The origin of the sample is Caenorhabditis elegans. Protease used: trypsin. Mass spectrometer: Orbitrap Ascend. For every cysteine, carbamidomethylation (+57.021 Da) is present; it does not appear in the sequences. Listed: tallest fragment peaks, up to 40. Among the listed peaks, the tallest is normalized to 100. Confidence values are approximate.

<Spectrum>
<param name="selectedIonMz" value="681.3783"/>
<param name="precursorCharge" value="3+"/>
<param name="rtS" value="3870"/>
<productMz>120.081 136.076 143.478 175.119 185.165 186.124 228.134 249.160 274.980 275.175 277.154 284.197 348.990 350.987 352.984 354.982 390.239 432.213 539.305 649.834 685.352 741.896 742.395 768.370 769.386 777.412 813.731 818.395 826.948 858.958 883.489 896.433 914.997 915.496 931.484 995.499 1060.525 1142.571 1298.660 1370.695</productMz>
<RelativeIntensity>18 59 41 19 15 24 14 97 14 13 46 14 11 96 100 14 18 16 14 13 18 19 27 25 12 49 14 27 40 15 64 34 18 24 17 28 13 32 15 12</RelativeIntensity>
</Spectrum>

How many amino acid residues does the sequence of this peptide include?
Its length is 18 residues.

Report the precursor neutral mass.
Mass (neutral) 2041.113 Da, computed as (m/z − 1.00728) × 3.

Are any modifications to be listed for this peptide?
Yes (formylation on K8).

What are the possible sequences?
YLLVALAK(fo)FVQNDGGLHR [very likely, 90%]

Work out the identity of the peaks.
249.160 → a2
883.489 → y16++
136.076 → imm. Y
777.412 → y14++
277.154 → b2
826.948 → y15++
896.433 → y8
1142.571 → y10
995.499 → y9
742.395 → y13++ isotope
768.370 → y7
175.119 → y1
741.896 → y13++
685.352 → y12++
390.239 → b3
120.081 → imm. F
1298.660 → y11
539.305 → y5
284.197 → LVA internal
228.134 → AK(fo) internal
649.834 → y11++

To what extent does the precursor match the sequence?
The expected m/z is 681.3776, making the error +1.1 ppm.

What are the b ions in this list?
b2 and b3.

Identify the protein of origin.
Condensin complex subunit 1 (dpy-28, Q9U2M1), residues 1337 to 1354.

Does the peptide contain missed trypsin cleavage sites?
None were missed.